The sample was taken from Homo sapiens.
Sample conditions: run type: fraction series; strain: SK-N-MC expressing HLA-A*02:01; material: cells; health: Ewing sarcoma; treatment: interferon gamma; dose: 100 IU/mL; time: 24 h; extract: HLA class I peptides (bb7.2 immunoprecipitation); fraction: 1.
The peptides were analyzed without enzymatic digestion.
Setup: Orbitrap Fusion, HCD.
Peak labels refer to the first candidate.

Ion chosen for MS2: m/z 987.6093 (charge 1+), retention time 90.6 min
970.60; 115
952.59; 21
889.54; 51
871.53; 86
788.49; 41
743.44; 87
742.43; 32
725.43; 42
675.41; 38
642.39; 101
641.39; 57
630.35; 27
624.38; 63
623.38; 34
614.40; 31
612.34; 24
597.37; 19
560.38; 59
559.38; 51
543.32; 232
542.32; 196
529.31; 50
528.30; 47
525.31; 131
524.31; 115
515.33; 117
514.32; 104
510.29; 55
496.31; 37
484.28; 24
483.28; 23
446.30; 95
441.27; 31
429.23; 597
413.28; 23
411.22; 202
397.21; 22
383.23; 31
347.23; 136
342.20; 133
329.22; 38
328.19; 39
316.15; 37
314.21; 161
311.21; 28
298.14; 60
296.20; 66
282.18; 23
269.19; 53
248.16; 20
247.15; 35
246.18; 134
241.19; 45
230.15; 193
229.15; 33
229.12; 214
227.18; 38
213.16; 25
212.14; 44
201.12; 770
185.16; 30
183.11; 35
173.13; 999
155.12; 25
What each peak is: y2 +KV 246.18, y3 +T 347.23, y4 +V 446.30, y5 +I 559.38, b2 +SI 201.12, b3 +L 314.21, b4 +D 429.23, b5 +I 542.32, b6 +V 641.39, b7 +T 742.43, y3-H2O 329.22, b4-H2O 411.22, b5-H2O 524.31, b6-H2O 623.38, a2 173.13, a5 514.32, int IV-CO 185.16, int TK-H2O 212.14, int IV 213.16, int IL 227.18, int LD 229.12, int TK 230.15, int DIV 328.19, int ILD 342.20, int LDIV 441.27
Candidates, best first: {"SILDIVTKV": "99%"}
Modifications: none; Theoretical neutral mass: 986.6012 Da; Precursor mass error: +0.8 ppm; Share of listed intensity explained: 68%; Neutral mass: 986.602 Da